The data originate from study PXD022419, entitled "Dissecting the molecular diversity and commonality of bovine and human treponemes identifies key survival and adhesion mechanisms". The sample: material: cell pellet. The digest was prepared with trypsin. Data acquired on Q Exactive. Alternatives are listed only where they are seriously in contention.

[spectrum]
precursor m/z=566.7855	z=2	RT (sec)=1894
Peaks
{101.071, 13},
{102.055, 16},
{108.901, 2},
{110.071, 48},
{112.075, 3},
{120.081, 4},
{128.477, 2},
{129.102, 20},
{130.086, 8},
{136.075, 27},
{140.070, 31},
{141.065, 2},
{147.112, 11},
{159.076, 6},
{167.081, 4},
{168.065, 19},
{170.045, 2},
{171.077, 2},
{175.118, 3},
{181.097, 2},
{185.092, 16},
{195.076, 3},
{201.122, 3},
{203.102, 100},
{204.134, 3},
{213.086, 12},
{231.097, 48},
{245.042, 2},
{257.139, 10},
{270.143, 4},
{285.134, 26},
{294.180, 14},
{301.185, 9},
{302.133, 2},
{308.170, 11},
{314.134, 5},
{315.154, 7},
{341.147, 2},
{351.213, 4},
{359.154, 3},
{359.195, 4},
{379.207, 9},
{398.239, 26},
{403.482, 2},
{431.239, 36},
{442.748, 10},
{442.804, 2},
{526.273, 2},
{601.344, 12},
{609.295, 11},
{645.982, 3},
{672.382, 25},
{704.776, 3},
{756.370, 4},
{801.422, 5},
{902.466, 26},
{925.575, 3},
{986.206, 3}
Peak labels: 147.112 y1; 294.180 y2; 431.239 y3; 601.344 y5; 672.382 y6; 801.422 y7; 902.466 y8; 231.097 b2; 129.102 y1-H2O; 130.086 y1-NH3; 213.086 b2-H2O; 314.134 b3-H2O; 203.102 a2; 257.139 HF-CO internal; 285.134 HF internal; 302.133 TEA internal; 308.170 GIH internal; 359.154 TEAG internal; 379.207 AGIH internal; 102.055 E immonium; 110.071 H immonium; 120.081 F immonium
Peptide call: TETEAGIHFK, secure
PTMs: none
Theoretical neutral mass: 1131.5560 Da
Precursor mass error: +0.4 ppm
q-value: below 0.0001
Protein match: Protein HflC (HMPREF9195_02292, A0AA87NSV3)
Position in protein: 54-63
Precursor neutral mass: 1131.556 Da